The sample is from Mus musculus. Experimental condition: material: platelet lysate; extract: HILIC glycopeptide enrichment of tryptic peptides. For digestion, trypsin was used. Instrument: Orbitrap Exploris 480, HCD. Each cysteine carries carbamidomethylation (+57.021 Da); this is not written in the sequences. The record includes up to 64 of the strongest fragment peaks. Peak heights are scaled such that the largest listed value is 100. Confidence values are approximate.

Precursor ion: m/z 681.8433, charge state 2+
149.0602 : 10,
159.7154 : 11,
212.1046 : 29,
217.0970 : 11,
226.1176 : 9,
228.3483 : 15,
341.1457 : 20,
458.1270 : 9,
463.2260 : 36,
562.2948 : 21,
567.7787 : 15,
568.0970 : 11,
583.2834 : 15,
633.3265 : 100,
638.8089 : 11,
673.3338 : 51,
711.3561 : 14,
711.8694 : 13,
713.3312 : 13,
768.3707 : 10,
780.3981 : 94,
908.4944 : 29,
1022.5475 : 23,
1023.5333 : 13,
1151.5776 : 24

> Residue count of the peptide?
It has 13 residues.

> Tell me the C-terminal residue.
Arginine, symbol R.

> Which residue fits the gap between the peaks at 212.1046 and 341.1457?
Observed difference: 129.0411. Matching residue: glutamate (E). Residue mass: 129.0426.

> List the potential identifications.
PNENKFAVGSGSR
Certainty: 0.99

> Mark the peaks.
y7 = 633.3265; y8 = 780.3981; precursor-17^2 = 673.3338; y5 = 463.2260; b2 = 212.1046; y9 = 908.4944; y11 = 1151.5776; y10 = 1022.5475; y6 = 562.2948; b3 = 341.1457; b5 = 583.2834; y11-17^2 = 567.7787; b6-17 = 713.3312

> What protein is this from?
Actin-related protein 2/3 complex subunit 1B (Arpc1b, Q9WV32), residues 106 to 118.